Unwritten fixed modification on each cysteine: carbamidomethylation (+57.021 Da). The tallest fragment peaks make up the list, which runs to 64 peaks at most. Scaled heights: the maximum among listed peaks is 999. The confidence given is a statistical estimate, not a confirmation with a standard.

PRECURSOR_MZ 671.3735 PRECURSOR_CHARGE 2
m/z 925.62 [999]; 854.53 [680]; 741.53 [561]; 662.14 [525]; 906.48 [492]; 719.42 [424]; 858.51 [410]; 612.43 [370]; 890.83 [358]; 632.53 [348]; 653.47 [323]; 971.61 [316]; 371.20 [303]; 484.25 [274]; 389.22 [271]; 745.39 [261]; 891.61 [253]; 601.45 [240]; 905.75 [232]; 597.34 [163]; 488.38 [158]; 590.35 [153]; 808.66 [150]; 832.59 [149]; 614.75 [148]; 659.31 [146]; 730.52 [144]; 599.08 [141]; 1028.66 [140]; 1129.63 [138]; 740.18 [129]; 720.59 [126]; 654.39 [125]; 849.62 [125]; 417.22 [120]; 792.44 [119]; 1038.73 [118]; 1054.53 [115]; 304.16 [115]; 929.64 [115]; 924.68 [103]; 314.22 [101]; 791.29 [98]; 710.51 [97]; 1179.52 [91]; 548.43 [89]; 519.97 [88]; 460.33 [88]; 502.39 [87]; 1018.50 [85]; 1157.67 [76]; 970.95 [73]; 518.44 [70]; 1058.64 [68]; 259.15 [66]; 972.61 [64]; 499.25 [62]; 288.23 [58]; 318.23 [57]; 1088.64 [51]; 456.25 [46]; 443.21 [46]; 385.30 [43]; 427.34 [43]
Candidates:
#1 VGFIALEQIGER[Label:13C(6)15N(4)] - 99%
Modifications: a heavy SILAC label on R12; Elemental formula: C54[13C]6H98N12[15N]4O18; Monoisotopic mass: 1340.7328 Da; Precursor mass error: -0.2 ppm; Bonds covered: 9 of 11; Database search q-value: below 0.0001; Neutral mass: 1340.732 Da
Peak assignments: y2 at 314.22, y3 at 371.20, y4 at 484.25, y5 at 612.43, y6 at 741.53, y7 at 854.53, y8 at 925.62, y9 at 1038.73, y9++ at 519.97, b3 at 304.16, b4 at 417.22, b5 at 488.38, b6 at 601.45, b7 at 730.52, b8 at 858.51, b9 at 971.61, b10 at 1028.66, b11 at 1157.67, a5 at 460.33, parent-H2O++ at 662.14, b9 M+1 at 972.61

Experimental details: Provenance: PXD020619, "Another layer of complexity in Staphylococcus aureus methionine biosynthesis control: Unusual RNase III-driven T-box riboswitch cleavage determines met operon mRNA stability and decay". The sample comes from Staphylococcus aureus subsp. aureus str. Newman. Recorded for this sample: strain: Newman; material: cells; medium: chemically defined medium without methionine; treatment: methionine addition after methionine deprivation; dose: 10 mM methionine. Proteins were proteolysed with trypsin. Fragment m/z values are accurate only to about 0.5.